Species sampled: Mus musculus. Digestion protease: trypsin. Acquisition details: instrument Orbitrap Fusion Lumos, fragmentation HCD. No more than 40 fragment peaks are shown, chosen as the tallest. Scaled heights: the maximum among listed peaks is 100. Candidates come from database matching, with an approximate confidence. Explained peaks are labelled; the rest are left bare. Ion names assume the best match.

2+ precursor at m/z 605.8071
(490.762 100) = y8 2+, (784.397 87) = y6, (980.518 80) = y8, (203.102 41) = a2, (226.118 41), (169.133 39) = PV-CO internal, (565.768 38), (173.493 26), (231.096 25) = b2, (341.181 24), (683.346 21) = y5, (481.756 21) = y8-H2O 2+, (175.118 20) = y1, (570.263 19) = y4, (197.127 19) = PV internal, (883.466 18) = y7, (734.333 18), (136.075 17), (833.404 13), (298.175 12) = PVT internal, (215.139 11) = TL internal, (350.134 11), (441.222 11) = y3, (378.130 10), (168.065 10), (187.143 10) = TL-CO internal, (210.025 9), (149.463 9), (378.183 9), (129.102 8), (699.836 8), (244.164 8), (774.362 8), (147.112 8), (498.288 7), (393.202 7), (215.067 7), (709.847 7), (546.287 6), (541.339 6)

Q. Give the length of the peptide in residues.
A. It has 10 residues.

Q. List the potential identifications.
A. TEPVTLEHER - very high

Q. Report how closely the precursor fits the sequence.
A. Calculated m/z 605.8068 implies an error of +0.6 ppm.